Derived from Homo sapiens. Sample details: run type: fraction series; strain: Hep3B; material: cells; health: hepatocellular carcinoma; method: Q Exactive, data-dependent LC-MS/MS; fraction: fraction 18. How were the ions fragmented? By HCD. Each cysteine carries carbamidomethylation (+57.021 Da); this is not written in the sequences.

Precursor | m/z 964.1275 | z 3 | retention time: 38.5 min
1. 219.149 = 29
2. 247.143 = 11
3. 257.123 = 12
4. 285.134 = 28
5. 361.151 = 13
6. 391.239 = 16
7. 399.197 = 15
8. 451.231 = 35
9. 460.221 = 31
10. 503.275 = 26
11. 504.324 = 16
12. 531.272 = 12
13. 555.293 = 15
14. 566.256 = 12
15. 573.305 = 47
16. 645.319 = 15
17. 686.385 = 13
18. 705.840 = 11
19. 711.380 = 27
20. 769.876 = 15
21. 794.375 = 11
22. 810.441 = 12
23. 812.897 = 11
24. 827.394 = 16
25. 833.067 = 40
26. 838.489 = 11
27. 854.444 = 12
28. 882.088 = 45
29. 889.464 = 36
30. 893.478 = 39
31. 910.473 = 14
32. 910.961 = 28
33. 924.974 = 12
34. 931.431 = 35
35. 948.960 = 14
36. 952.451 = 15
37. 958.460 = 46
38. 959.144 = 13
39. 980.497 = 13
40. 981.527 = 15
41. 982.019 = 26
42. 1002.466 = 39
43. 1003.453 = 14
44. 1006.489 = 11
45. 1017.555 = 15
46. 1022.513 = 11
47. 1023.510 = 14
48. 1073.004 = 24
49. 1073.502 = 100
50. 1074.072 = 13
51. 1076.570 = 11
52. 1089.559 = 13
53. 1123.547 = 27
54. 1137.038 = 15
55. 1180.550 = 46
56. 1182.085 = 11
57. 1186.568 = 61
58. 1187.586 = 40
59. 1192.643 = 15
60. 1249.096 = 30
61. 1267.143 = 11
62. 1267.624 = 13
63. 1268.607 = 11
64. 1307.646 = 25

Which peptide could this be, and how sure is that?
FVFHNTTFCIVNSHLAAHVEDFER [confident, 99%]

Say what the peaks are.
ion	m/z
y9	1073.502
y10	1186.568
precursor-NH3 3+	958.460
y20 2+	1180.550
y22 3+	882.088
y21 3+	833.067
y8	1002.466
y7	931.431
y3	451.231
y21 2+	1249.096
a2	219.149
int. FH	285.134
y19 2+	1123.547
a4	503.275
y18 2+	1073.004
b5	645.319
y16 2+	948.960
b17 2+	980.497
b19-H2O 2+	1089.559
y4	566.256
b4	531.272
b2	247.143
y12 2+	705.840
y6	794.375